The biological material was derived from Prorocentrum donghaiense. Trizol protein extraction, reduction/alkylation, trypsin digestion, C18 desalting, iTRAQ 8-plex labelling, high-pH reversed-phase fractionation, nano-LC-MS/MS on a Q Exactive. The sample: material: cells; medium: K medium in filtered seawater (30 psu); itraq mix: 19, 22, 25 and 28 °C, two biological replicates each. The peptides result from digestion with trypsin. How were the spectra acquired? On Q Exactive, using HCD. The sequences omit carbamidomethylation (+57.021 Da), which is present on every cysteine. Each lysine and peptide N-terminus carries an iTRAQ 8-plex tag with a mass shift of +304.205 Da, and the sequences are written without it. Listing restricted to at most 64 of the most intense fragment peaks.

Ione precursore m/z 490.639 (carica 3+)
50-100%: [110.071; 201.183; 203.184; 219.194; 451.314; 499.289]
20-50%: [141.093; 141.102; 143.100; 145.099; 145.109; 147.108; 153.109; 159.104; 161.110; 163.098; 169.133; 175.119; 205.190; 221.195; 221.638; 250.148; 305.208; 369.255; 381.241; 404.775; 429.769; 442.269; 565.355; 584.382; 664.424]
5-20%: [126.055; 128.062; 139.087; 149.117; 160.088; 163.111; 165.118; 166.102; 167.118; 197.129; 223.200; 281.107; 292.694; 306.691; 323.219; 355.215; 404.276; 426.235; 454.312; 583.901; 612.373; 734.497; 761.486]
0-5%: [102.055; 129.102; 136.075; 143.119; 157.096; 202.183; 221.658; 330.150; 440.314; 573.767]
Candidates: {"HGIPPVNK": "99%"}
Elemental formula: C53[13C]14H112N18[15N]2O16
Matched intensity: 37%
Cleavages seen: 7 of 7
Protein: Uncharacterized protein (PCOR1329_LOCUS44910, A0ABN9U3L3)
Protein positions: 131-138
Measured neutral mass: 1468.895 Da
Stretches of unproven order: none
Ions assigned: 451.31: y1 +K; 565.36: y2 +N; 664.42: y3 +V; 381.24: y4^2+ +P; 429.77: y5^2+ +P; 442.27: b1 +H; 221.64: b1^2+; 499.29: b2 +G; 250.15: b2^2+; 612.37: b3 +I; 306.69: b3^2+; 355.22: b4^2+ +P; 584.38: a3; 110.07: H immonium; 305.21: cleaved tag